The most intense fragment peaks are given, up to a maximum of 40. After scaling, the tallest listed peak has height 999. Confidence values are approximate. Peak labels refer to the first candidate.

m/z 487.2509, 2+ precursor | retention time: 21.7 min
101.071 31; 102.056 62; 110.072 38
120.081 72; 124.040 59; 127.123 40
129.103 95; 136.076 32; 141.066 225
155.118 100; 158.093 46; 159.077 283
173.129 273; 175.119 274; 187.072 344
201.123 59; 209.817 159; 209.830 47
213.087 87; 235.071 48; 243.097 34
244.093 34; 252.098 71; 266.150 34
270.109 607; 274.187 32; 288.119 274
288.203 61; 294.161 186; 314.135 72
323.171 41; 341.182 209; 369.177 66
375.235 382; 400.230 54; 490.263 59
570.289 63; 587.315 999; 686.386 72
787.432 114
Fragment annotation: {"175.119": "y1+", "274.187": "y2+", "375.235": "y3+", "490.263": "y4+", "587.315": "y5+", "294.161": "y5++", "686.386": "y6+", "787.432": "y7+", "187.072": "b2+", "288.119": "b3+", "158.093": "y1-NH3+", "570.289": "y5-NH3+", "270.109": "b3-H2O+", "369.177": "b4-H2O+", "159.077": "a2+", "173.129": "internal TV-CO", "201.123": "internal TV", "213.087": "internal PD", "314.135": "internal PDT", "102.056": "imm E"}
Call: GETVPDTVR (99%)
Modified residues: none | Calculated mass: 972.4876 Da | Precursor error: -0.4 ppm | Bonds covered: 7 of 8 | Order not shown by the fragments: G1-E2

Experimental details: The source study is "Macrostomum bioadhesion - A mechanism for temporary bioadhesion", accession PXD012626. Sample source (organism): Macrostomum lignano. Protease for the digest: trypsin. Fragment spectra were generated by HCD and measured on Q Exactive.